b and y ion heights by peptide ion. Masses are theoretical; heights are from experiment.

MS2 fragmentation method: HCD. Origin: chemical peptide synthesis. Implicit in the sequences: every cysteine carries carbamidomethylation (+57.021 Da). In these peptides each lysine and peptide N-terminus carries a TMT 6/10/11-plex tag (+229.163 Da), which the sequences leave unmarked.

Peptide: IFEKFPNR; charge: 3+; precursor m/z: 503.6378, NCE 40
175.119 90 (y1)
289.162 4 (y2)
343.254 46 (b1)
386.215 35 (y3)
445.774 21 (y5²⁺)
488.815 100 (b4²⁺)
490.323 32 (b2)
510.295 5 (y6²⁺)
533.283 15 (y4)
562.349 44 (b5²⁺)
583.830 36 (y7²⁺)
610.876 2 (b6²⁺)
619.365 34 (b3)
667.897 36 (b7²⁺)
890.541 4 (y5)
1019.584 4 (y6)
1166.652 9 (y7)

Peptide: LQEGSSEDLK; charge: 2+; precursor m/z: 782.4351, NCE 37
343.254 57 (b1)
376.276 47 (y1)
471.313 40 (b2)
489.360 100 (y2)
600.355 32 (b3)
604.387 21 (y3)
657.377 12 (b4)
733.429 7 (y4)
744.409 13 (b5)
820.461 12 (y5)
831.441 7 (b6)
907.493 8 (y6)
960.484 11 (b7)
964.515 26 (y7)
1075.510 66 (b8)
1093.557 16 (y8)
1188.595 10 (b9)
1221.616 14 (y9)

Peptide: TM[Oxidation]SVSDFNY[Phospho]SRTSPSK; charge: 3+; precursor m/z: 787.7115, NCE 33
280.684 3 (y3²⁺)
331.218 12 (b1)
376.276 9 (y1)
452.774 2 (y6²⁺)
463.308 3 (y2)
478.253 3 (b2)
496.290 3 (y7²⁺)
560.361 29 (y3)
565.285 3 (b3)
617.805 3 (y8²⁺)
647.393 17 (y4)
664.354 7 (b4)
674.827 5 (y9²⁺)
748.361 100 (y10²⁺)
751.386 9 (b5)
805.874 9 (y11²⁺)
807.347 8 (b11²⁺)
849.390 17 (y12²⁺)
866.413 24 (b6)
898.924 7 (y13²⁺)
901.387 5 (b13²⁺)
942.441 7 (y14²⁺)
1013.481 15 (b7)
1015.958 3 (y15²⁺)

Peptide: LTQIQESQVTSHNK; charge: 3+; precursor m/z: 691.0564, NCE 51
314.192 4 (y3²⁺)
343.254 35 (b1)
376.276 19 (y1)
444.302 41 (b2)
490.319 31 (y2)
572.361 100 (b3)
627.378 6 (y3)
685.445 25 (b4)
714.410 4 (y4)
813.503 12 (b5)
815.457 2 (y5)
942.546 5 (b6)
1029.578 2 (b7)

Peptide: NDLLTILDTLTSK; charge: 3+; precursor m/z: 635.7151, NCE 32
376.276 31 (y1)
463.308 41 (y2)
564.355 100 (y3)
677.440 12 (y4)
685.408 20 (b4)
778.487 9 (y5)
786.456 41 (b5)
893.514 12 (y6)
899.540 36 (b6)
1012.624 9 (b7)
1127.651 15 (b8)

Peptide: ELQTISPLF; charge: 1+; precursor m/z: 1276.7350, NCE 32
279.170 1 (y2)
359.213 25 (b1)
376.223 6 (y3)
463.255 5 (y4)
472.297 28 (b2)
600.355 58 (b3)
701.403 100 (b4)
814.487 80 (b5)
901.519 97 (b6)
998.572 3 (b7)
1111.656 14 (b8)

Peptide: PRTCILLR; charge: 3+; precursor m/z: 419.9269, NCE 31
175.119 100 (y1)
201.147 2 (y3²⁺)
242.166 11 (b2²⁺)
257.689 1 (y4²⁺)
288.203 22 (y2)
292.690 5 (b3²⁺)
337.705 3 (y5²⁺)
372.705 14 (b4²⁺)
401.287 55 (y3)
429.247 32 (b5²⁺)
485.789 66 (b6²⁺)
514.371 31 (y4)
542.331 35 (b7²⁺)
584.372 6 (b3)
674.402 16 (y5)
744.402 2 (b4)
775.449 14 (y6)
857.486 7 (b5)
970.571 11 (b6)

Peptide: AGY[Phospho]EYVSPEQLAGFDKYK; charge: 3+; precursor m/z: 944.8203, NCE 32
301.207 22 (b1)
358.229 7 (b2)
376.276 29 (y1)
448.802 100 (y3²⁺)
506.316 9 (y4²⁺)
539.339 15 (y2)
579.850 10 (y5²⁺)
601.258 8 (b3)
608.361 31 (y6²⁺)
643.879 25 (y7²⁺)
700.421 19 (y8²⁺)
730.301 23 (b4)
764.450 17 (y9²⁺)
877.498 68 (y11²⁺)
893.364 29 (b5)
896.597 13 (y3)
921.014 55 (y12²⁺)
970.548 10 (y13²⁺)
992.433 66 (b6)
1011.624 11 (y4)
1052.080 13 (y14²⁺)
1079.465 31 (b7)
1116.601 4 (y15²⁺)
1147.561 7 (b16²⁺)
1158.692 6 (y5)
1215.714 31 (y6)
1229.093 7 (b17²⁺)
1238.116 4 (y16²⁺)
1266.627 7 (y17²⁺)
1286.751 26 (y7)
1305.560 13 (b9)
1399.835 10 (y8)
1433.619 6 (b10)
1617.740 2 (b12)
1753.989 4 (y11)

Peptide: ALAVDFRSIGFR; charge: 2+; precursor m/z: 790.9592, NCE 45
175.119 53 (y1)
301.207 100 (b1)
322.187 9 (y2)
379.209 12 (y3)
414.291 67 (b2)
441.751 13 (y7²⁺)
485.328 71 (b3)
492.293 12 (y4)
501.800 3 (b7²⁺)
579.325 34 (y5)
584.397 25 (b4)
699.424 72 (b5)
735.426 2 (y6)
846.492 11 (b6)
882.494 11 (y7)
1406.799 6 (b11)

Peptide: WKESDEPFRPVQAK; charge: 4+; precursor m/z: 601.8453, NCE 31
376.276 31 (y1)
386.250 5 (y5²⁺)
387.257 8 (b2²⁺)
416.250 10 (b1)
447.313 28 (y2)
451.779 18 (b3²⁺)
464.301 3 (y6²⁺)
495.295 8 (b4²⁺)
537.835 2 (y7²⁺)
545.296 10 (b9³⁺)
552.808 100 (b5²⁺)
575.371 30 (y3)
586.361 70 (y8²⁺)
610.670 1 (b11³⁺)

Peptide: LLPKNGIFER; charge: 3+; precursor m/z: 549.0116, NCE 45
175.119 94 (y1)
226.119 4 (y3²⁺)
304.162 7 (y2)
343.254 100 (b1)
451.230 11 (y3)
455.828 22 (b4²⁺)
456.338 70 (b2)
512.850 17 (b5²⁺)
541.360 54 (b6²⁺)
546.822 3 (y7²⁺)
564.314 6 (y4)
595.348 29 (y8²⁺)
597.902 9 (b7²⁺)
621.336 14 (y5)
651.890 12 (y9²⁺)
671.437 2 (b8²⁺)
735.378 14 (y6)
735.958 4 (b9²⁺)
1092.636 2 (y7)
1189.689 12 (y8)
1302.773 2 (y9)

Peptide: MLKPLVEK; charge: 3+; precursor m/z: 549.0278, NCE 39
361.211 39 (b1)
376.276 39 (y1)
416.280 89 (b3²⁺)
474.295 28 (b2)
505.318 39 (y2)
521.348 33 (b5²⁺)
570.883 22 (b6²⁺)
586.394 22 (y6²⁺)
604.387 28 (y3)
635.404 17 (b7²⁺)
642.936 28 (y7²⁺)
717.471 11 (y4)
814.524 100 (y5)
831.553 11 (b3)

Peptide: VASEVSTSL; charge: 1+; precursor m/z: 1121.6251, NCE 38
219.134 3 (y2)
329.239 53 (b1)
400.276 38 (b2)
487.308 38 (b3)
616.350 100 (b4)
715.419 27 (b5)
802.451 18 (b6)
903.498 5 (b7)